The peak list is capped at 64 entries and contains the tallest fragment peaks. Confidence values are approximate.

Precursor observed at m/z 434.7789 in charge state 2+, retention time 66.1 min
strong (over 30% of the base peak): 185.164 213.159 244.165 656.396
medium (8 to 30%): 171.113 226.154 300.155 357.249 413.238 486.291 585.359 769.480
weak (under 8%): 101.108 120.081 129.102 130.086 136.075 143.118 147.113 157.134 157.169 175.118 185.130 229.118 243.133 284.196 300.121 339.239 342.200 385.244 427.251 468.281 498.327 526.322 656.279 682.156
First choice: VLAVELPK
ID confidence: 99%
Not ruled out: n/a
Elemental formula: C41H73N9O11
Calculated monoisotopic mass: 867.5430 Da
Precursor error: +0.3 ppm
Share of listed intensity explained: 96%
Cleavages seen: 7 of 7
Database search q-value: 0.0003
Precursor neutral mass: 867.543 Da
Order taken from the database: none
Peak assignments:
101.108 imm(K)
129.102 y1-H2O
130.086 y1-NH3
143.118 internal AV-CO
147.113 y1
157.134 internal LA-CO
171.113 internal AV
185.130 internal LA
185.164 a2
213.159 b2
226.154 y2-H2O
229.118 internal VE
243.133 internal EL
244.165 y2
284.196 b3
300.155 internal AVE
339.239 y3-H2O
342.200 internal VEL
357.249 y3
385.244 y7²⁺
413.238 internal LAVE
468.281 y4-H2O
486.291 y4
585.359 y5
656.396 y6
769.480 y7

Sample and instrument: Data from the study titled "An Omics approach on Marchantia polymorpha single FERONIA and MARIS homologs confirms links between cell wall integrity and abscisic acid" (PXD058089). This sample is of Marchantia polymorpha origin. The sample: run type: fraction series; material: thallus with rhizoids; pooled conditions: Tak-1, Tak-2, Mpfer-1, Mpmri-1; extract: strong cation exchange fractionation; fraction: SCX fraction 6. The peptides result from digestion with trypsin. The spectra come from Q Exactive Plus, and fragmentation was by HCD.